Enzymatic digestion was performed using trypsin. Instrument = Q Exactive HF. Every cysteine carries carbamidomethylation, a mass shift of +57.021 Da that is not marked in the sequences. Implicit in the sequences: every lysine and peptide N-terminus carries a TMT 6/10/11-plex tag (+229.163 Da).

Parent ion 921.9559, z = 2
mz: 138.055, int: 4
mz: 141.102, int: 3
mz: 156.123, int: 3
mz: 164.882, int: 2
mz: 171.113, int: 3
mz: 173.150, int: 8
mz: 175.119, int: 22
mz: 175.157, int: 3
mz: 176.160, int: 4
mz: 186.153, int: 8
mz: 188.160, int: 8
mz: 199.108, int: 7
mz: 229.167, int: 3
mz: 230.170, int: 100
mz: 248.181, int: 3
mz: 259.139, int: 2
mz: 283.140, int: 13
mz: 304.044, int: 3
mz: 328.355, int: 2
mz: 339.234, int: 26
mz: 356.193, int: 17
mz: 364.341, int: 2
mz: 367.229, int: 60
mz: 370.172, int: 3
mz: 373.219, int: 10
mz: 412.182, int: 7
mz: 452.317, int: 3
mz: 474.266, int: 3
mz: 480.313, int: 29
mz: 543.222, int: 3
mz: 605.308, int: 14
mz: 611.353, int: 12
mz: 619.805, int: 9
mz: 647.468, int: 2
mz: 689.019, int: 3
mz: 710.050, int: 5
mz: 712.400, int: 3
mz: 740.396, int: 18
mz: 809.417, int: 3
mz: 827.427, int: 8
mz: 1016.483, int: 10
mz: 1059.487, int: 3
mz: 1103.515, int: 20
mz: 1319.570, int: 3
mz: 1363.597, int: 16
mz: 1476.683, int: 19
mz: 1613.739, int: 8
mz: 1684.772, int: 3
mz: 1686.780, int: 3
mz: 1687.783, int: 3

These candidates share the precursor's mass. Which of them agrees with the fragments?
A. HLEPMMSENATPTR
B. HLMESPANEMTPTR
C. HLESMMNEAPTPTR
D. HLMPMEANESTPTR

The answer is B. The b and y ion matches total 7 for A, 14 for B, 9 for C and 8 for D.

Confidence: secure, 99%
Labelled peaks:
171.113  internal TP-CO
175.119  y1
199.108  internal TP
230.170  whole tag
259.139  y2-NH3
283.140  internal PAN
339.234  a1
356.193  y3-NH3
367.229  b1
370.172  internal SPAN
373.219  y3
412.182  internal PANE
452.317  a2
474.266  y4
480.313  b2
543.222  internal PANEM
605.308  y5
611.353  b3
619.805  b9++
712.400  a4
740.396  b4
809.417  b5-H2O
827.427  b5
1016.483  y9
1103.515  y10
1363.597  y12
1476.683  y13